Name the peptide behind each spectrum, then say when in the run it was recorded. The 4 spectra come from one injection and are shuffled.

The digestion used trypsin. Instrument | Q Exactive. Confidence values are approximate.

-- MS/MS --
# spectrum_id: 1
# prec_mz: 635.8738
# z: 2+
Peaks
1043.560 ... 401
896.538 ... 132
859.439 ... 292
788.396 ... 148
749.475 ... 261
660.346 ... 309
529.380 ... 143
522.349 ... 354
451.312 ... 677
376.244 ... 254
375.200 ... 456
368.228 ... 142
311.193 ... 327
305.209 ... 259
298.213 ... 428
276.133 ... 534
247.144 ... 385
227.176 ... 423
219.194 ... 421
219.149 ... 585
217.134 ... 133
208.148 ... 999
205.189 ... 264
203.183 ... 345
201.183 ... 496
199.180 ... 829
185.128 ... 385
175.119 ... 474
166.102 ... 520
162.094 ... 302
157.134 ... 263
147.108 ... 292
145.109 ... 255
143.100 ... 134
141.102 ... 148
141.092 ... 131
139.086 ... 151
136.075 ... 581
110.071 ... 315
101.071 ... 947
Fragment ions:
y1 +K(+304.21) 451.31
y2 +A 522.35
y4 +LN 749.48
y5 +F 896.54
b2 +VF 247.14
b3 +Q 375.20
a2 219.15
Q immonium 101.07
cleaved tag 305.21
Call: VFQFLNAK(+304.21) [0.99]
Elution time: 38.1 minutes

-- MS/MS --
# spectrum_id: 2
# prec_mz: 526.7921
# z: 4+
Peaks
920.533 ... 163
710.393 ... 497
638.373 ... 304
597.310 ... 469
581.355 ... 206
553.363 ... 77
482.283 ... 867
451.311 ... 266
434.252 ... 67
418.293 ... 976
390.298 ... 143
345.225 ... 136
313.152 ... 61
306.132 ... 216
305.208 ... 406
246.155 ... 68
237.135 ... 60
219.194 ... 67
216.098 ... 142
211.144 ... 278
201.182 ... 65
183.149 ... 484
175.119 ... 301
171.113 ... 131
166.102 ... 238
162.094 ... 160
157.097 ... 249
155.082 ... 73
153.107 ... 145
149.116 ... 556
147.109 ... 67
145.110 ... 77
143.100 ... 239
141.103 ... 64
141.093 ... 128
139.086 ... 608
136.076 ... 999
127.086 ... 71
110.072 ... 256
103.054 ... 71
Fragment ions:
y1 +R 175.12
y2 +A 246.16
y3 +V 345.23
y4 +H 482.28
y5 +N(+0.98) 597.31
y6 +I 710.39
y8 +PI 920.53
b1 +(+304.21)-L 418.29
b2 +Y 581.36
b3 +G 638.37
a1 390.30
a2 553.36
int(GP-CO) 127.09
int(GP) 155.08
int(VA) 171.11
int(PI-CO) 183.15
int(PI) 211.14
int(TN) 216.10
int(HV) 237.14
int(PTN) 313.15
H immonium 110.07
Y immonium 136.08
Call: (+304.21)-LYGPTNFSPIIN(+0.98)HVAR [0.99]
Elution time: 44.7 minutes

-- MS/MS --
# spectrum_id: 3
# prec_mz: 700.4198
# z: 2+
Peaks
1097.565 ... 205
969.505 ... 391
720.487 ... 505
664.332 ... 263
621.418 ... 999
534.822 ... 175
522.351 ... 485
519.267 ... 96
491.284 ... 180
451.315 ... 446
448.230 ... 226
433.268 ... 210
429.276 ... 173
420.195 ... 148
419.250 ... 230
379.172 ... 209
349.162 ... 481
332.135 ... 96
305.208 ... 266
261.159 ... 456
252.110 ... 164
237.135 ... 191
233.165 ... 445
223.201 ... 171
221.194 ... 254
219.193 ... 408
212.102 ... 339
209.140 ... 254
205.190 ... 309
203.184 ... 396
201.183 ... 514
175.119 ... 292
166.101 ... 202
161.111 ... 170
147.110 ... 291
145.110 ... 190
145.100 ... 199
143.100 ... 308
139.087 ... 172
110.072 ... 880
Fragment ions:
y1 +K(+304.21) 451.32
y2 +A 522.35
y3 +V 621.42
y4 +V 720.49
y5++ +H 429.28
y7++ +PN 534.82
b2 +IF 261.16
a2 233.17
int(PNH) 349.16
int(APNH) 420.20
int(PNHV) 448.23
H immonium 110.07
cleaved tag 305.21
Call: IFAPNHVVAK(+304.21) [0.99]
Elution time: 13.7 minutes

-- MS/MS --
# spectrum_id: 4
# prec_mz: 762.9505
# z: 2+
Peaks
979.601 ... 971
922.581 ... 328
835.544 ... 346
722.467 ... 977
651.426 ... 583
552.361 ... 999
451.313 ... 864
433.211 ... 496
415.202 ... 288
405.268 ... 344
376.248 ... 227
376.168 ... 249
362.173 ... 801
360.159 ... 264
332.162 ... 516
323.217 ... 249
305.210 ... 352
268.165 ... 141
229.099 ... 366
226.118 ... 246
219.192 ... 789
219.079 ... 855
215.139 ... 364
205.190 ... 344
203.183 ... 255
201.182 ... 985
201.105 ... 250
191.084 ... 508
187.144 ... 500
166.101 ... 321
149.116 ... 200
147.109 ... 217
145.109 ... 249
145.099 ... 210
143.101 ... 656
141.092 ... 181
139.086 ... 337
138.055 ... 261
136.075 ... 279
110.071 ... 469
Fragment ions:
y1 +K(+304.21) 451.31
y2 +T 552.36
y3 +V 651.43
y4 +A 722.47
y5 +L 835.54
y6 +S 922.58
y7 +G 979.60
b2 +TL 215.14
b3 +M(+15.99) 362.17
b4 +A 433.21
b4-H2O 415.20
a2 187.14
int(M(+15.99)A-CO) 191.08
int(M(+15.99)A) 219.08
int(LM(+15.99)A) 332.16
cleaved tag 305.21
Call: TLM(+15.99)ALGSLAVTK(+304.21) [0.99]
Elution time: 33.7 minutes